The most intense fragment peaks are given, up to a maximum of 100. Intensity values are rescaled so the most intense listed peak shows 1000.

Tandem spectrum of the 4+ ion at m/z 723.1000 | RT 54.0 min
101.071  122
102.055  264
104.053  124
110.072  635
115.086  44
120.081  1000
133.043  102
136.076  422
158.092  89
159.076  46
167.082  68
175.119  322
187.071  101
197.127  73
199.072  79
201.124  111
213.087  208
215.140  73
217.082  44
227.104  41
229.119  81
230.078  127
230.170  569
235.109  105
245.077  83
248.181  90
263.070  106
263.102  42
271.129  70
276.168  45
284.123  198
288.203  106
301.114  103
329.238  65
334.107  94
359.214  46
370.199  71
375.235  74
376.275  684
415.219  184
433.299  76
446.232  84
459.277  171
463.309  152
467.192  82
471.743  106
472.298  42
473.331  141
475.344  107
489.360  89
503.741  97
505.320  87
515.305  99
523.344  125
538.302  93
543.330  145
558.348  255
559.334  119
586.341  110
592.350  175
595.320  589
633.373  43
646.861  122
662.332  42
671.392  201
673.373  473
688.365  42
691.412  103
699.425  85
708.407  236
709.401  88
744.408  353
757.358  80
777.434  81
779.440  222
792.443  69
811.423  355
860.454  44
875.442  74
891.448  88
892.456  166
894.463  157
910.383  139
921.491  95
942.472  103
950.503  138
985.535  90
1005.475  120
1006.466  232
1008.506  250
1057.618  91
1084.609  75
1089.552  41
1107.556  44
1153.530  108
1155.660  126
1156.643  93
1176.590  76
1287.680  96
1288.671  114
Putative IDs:
1. (tmt)-ASAVDAM(ox)DFINDATDVNDALGYVTR: 0.99
Modifications: a TMT 6/10/11-plex tag on the N-terminus and oxidation on M7 | Intensity explained: 42% | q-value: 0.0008 | Protein match: Collagen alpha-1(VI) chain (COL6A1, P12109) | Precursor neutral mass: 2888.371 Da | Peptide ends: one end was not made by the enzyme | Residues the ladder does not order: A1-A3, I10-A13, T14-V16
Explained peaks: {"imm. F": 120.08, "y5": 595.32, "cleaved tag": 230.17, "b5": 673.37, "imm. Y": 136.08, "b6": 744.41, "y1": 175.12, "b4": 558.35, "y9": 1008.51, "y6": 708.41, "b8": 1006.47, "y7": 779.44, "b3": 459.28, "y8": 894.46, "imm. M": 104.05, "b9": 1153.53, "y17²⁺": 942.47, "int. NDA": 301.11, "int. DAM(ox)": 334.11, "y4": 538.30, "y1-NH3": 158.09, "b7": 891.45, "y3": 375.24, "y2": 276.17, "y12²⁺": 662.33, "y10-H2O": 1089.55}

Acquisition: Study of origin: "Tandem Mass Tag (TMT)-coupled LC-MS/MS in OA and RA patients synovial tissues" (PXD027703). Sample source (organism): Homo sapiens. The sample: run type: fraction series; material: synovial tissue; mixed groups: rheumatoid arthritis pools and osteoarthritis pools; extract: high pH reversed-phase peptide fraction. Digestion: trypsin. The instrument was Q Exactive, and the fragmentation method was HCD.